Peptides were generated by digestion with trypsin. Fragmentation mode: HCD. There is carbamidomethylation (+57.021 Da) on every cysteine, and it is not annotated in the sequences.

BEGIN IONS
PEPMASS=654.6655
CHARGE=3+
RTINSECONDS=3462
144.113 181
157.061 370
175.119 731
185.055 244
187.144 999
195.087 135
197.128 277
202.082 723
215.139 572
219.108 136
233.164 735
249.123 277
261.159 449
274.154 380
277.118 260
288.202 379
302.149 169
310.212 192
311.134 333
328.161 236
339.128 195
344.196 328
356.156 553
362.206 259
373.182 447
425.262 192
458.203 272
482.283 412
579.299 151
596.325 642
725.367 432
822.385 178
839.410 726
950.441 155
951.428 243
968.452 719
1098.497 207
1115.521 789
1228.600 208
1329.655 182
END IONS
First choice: SNRFQTLFENENGHIR, 90%
Modifications: none
Theoretical neutral mass: 1960.9504 Da
Explained intensity: 77%
Bond coverage: 12 of 15
Neutral mass: 1960.975 Da
Residues whose order the peaks leave open: S1-N2, R3-Q5
Fragment matches:
| m/z | ion |
|---|---|
| 187.144 | int TL-CO |
| 1115.521 | y9+ |
| 233.164 | int LF-CO |
| 175.119 | y1+ |
| 839.410 | y7+ |
| 202.082 | b2+ |
| 968.452 | y8+ |
| 596.325 | y5+ |
| 215.139 | int TL |
| 261.159 | int LF |
| 725.367 | y6+ |
| 482.283 | y4+ |
| 288.202 | y2+ |
| 344.196 | int TLF-H2O |
| 249.123 | int FE-CO |
| 197.128 | int TL-H2O |
| 277.118 | int FE |
| 362.206 | int TLF |
| 185.055 | b2-NH3+ |
| 951.428 | y8-NH3+ |
| 1228.600 | y10+ |
| 1098.497 | y9-NH3+ |
| 425.262 | y3+ |
| 1329.655 | y11+ |
| 822.385 | y7-NH3+ |
| 950.441 | y8-H2O+ |
| 579.299 | y5-NH3+ |
| 195.087 | int GH |